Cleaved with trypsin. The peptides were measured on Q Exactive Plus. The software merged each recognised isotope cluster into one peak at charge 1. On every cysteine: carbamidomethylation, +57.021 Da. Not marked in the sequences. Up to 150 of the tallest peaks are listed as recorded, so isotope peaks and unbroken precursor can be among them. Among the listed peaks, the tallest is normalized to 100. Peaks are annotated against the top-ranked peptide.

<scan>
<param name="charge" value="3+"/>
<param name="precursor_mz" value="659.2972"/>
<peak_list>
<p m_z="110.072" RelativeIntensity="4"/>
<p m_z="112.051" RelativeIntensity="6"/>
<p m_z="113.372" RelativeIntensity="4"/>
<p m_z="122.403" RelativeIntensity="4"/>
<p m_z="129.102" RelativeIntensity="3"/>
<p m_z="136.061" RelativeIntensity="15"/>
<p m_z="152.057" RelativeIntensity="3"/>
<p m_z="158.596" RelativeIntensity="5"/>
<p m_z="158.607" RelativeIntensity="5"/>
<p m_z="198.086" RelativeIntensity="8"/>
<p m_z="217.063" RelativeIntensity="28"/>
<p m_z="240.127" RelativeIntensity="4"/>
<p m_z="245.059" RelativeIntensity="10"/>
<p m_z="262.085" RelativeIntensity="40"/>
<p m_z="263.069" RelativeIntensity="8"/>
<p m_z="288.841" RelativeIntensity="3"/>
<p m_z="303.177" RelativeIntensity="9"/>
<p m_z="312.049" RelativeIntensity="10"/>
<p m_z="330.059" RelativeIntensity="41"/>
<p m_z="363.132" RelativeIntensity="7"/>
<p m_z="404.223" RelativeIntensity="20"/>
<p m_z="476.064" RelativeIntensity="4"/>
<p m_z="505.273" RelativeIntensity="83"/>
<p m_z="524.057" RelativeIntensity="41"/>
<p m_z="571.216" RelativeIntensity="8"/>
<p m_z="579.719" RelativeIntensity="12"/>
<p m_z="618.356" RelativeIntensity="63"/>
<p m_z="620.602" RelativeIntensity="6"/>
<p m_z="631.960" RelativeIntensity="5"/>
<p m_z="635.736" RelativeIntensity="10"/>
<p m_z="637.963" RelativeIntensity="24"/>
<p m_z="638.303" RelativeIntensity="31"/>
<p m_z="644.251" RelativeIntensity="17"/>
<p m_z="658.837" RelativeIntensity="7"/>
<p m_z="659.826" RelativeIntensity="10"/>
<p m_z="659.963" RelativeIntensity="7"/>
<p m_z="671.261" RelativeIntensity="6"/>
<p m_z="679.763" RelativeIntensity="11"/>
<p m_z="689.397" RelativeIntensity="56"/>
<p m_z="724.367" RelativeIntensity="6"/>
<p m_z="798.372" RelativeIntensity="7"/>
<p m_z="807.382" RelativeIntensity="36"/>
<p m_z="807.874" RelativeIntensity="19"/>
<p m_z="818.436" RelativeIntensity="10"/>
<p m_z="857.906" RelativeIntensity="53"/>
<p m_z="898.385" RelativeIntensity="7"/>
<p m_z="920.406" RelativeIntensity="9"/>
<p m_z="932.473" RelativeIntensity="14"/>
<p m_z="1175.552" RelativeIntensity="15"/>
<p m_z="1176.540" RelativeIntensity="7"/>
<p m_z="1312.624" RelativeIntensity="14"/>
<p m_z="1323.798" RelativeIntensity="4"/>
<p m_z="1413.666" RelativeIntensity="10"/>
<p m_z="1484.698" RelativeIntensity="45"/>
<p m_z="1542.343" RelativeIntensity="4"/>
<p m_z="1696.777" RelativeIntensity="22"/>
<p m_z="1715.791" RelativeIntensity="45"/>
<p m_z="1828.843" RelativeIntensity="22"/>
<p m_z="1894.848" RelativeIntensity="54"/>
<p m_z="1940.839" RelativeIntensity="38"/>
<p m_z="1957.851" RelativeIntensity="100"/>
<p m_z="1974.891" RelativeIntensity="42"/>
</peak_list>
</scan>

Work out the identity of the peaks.
* 303.177 = y3
* 404.223 = y4
* 505.273 = y5
* 618.356 = y6
* 689.397 = y7
* 818.436 = y8
* 932.473 = y9
* 1175.552 = y11
* 1312.624 = y12
* 1413.666 = y13
* 1484.698 = y14
* 807.382 = y15²⁺
* 857.906 = y16²⁺
* 1828.843 = y17
* 262.085 = b2
* 363.132 = b3
* 579.719 = b10²⁺
* 644.251 = b11²⁺
* 679.763 = b12²⁺
* 798.372 = y15-H2O²⁺
* 1696.777 = y16-H2O
* 198.086 = b2-CH4SO
* 245.059 = b2-NH3
* 571.216 = b10-NH3²⁺
* 635.736 = b11-NH3²⁺
* 671.261 = b12-NH3²⁺
* 637.963 = prec-CH4SO³⁺
* 110.072 = imm(H)
* 638.303 = prec-CH4SO³⁺ 13C

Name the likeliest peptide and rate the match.
M[Oxidation]NTEATHDQNEALTTGAR
Conf.: 99%
Alternatives: nothing close

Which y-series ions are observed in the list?
y3, y4, y5, y6, y7, y8, y9, y11, y12, y13, y14, y15, y16 and y17.

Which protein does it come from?
Cytoskeleton protein RodZ (rodZ, Q7ABM8), residues 1 to 18.